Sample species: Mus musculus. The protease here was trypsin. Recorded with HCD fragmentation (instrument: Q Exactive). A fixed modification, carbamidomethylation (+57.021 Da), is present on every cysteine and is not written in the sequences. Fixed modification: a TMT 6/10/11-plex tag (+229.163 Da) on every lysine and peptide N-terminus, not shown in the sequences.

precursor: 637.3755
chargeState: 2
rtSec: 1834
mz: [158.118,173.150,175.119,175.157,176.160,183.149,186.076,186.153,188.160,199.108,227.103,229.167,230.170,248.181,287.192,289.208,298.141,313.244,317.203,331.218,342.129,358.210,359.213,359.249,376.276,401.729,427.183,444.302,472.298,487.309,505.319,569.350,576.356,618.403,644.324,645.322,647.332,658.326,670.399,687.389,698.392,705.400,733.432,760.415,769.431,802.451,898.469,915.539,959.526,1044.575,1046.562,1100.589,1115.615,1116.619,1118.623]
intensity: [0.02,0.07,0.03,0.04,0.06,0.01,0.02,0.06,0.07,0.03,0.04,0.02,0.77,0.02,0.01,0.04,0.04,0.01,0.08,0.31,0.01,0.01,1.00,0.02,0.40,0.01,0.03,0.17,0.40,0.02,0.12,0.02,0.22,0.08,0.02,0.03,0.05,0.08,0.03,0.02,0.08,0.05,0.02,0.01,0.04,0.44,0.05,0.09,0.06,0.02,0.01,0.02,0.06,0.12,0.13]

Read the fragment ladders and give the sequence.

Precursor at m/z 637.3755 and 2+, hence neutral mass 1272.736 Da.

y series | from C-terminus | start H2O + H+ (19.018):
y1 376.276: +357.258 = K(+229.16)
y2 505.319: +129.043 = E
y3 576.356: +71.037 = A
y4 705.400: +129.044 = E
y5 802.451: +97.051 = P
y6 915.539: +113.088 = L/I
Step from the final y ion to the whole peptide (MH+): 358.20 = E with the terminal +229.16

b series from the N-terminal end, starting value H+ (1.007):
b1 359.213: +358.206 = E with the terminal +229.16
b2 472.298: +113.085 = L/I
b3 569.350: +97.052 = P
b4 698.392: +129.042 = E
b5 769.431: +71.039 = A
b6 898.469: +129.038 = E
Remainder from the last b ion to MH+ minus water: 357.26 = K(+229.16)

Match: ELPEAEK, calculated mass 1272.733 Da. These steps cannot tell L from I.

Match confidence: 99%
Matched peaks: b1 = 359.21, tag ion = 230.17, y5 = 802.45, b2 = 472.30, y1 = 376.28, a1 = 331.22, y3 = 576.36, a2 = 444.30, y2 = 505.32, y6 = 915.54, b4 = 698.39, b6 = 898.47, y4 = 705.40, int. PE = 227.10, b5 = 769.43, int. PEA = 298.14, a4 = 670.40, int. PE-CO = 199.11, int. PEAE = 427.18, b3 = 569.35, y2-H2O = 487.31, y4-H2O = 687.39, y1-NH3 = 359.25, y5++ = 401.73
Likely also present: SPEDLEK, 2+, precursor 638.37. Ions: y3 = 618.40, b4 = 658.33, y4 = 733.43, y6 = 959.53